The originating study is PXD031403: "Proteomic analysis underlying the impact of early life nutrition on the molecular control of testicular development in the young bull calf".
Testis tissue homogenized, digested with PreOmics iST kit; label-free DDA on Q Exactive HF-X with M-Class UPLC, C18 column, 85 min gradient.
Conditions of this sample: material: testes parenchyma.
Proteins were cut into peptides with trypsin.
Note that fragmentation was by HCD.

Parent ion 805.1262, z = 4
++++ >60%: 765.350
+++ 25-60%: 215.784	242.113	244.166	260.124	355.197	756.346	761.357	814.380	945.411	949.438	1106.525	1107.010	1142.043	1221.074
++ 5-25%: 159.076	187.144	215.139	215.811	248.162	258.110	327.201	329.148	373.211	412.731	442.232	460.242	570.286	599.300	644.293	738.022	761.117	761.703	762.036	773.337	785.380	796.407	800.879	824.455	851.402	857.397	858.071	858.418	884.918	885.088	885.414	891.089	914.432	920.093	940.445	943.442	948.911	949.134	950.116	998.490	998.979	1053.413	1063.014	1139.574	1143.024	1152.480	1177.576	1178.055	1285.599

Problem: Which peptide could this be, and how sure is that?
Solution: SATLSSTESAASEVQEEAKGN[Deamidated]GEEPKPEEPK
Match confidence: probable

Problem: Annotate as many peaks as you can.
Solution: 260.124 [b3] | 242.113 [b3-H2O] | 1106.525 [y20²⁺] | 1221.074 [y23²⁺] | 1142.043 [y21²⁺] | 355.197 [b4-H2O] | 814.380 [y23³⁺] | 244.166 [y2] | 762.036 [y21³⁺ isotope] | 187.144 [int. TL-CO] | 159.076 [b2] | 599.300 [y5] | 570.286 [y10²⁺] | 920.093 [y26³⁺] | 442.232 [b5-H2O] | 998.490 [y18²⁺] | 215.139 [int. TL] | 857.397 [y24³⁺] | 761.703 [y21³⁺] | 824.455 [y7] | 1177.576 [y22²⁺] | 1063.014 [y19²⁺] | 891.089 [y25³⁺] | 738.022 [y20³⁺] | 940.445 [y17-NH3²⁺] | 1139.574 [y10] | 785.380 [y22³⁺] | 1285.599 [y24²⁺] | 884.918 [y16²⁺] | 800.879 [precursor-NH3⁴⁺] | 460.242 [b5] | 412.731 [y7²⁺] | 373.211 [b4] | 258.110 [int. QE]

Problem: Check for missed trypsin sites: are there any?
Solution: missed=1; after K19.

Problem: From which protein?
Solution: A-kinase anchoring protein 12 (AKAP12, A0A3Q1MSB2), residues 615 to 645.

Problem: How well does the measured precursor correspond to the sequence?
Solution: The expected m/z is 805.1271, making the error -1.1 ppm.

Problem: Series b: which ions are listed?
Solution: b2, b3, b4 and b5.